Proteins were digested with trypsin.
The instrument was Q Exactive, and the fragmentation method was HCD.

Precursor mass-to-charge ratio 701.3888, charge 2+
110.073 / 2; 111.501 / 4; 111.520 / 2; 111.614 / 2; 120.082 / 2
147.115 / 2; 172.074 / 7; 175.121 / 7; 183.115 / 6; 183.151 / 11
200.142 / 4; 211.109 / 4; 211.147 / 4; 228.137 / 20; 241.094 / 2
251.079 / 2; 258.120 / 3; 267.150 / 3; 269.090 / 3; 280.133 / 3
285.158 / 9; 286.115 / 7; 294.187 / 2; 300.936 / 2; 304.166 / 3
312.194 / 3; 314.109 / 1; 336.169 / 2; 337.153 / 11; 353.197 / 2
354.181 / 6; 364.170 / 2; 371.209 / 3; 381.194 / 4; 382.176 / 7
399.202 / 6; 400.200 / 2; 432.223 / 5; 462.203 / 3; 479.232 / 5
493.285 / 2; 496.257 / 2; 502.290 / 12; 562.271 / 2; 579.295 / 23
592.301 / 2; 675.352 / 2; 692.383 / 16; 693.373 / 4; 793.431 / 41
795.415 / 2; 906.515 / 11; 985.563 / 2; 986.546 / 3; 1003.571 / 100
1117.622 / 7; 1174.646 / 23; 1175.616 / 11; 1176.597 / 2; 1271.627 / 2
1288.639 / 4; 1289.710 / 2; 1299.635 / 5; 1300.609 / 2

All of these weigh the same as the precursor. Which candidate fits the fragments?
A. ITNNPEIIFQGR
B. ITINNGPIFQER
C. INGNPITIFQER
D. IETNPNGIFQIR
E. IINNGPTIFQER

Answer C: INGNPITIFQER. Count of matched b and y ions: 2 for A, 6 for B, 14 for C, 2 for D and 7 for E.

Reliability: almost certain, 99%
Labelled peaks: 1003.571 = y8; 793.431 = y6; 579.295 = y4; 1174.646 = y10; 228.137 = b2; 692.383 = y5; 502.290 = y8(2+); 183.151 = PI-CO internal; 906.515 = y7; 285.158 = b3; 175.121 = y1; 1117.622 = y9; 172.074 = NG internal; 382.176 = b4-NH3; 399.202 = b4; 432.223 = y3; 479.232 = b5-NH3; 211.109 = b2-NH3; 200.142 = a2; 211.147 = PI internal; 693.373 = b7-NH3; 381.194 = b4-H2O; 267.150 = b3-H2O; 312.194 = PIT internal; 371.209 = a4; 986.546 = y8-NH3; 304.166 = y2; 675.352 = y5-NH3; 294.187 = PIT-H2O internal; 985.563 = y8-H2O; 493.285 = y8-H2O(2+); 562.271 = y4-NH3; 120.082 = immonium F; 496.257 = b5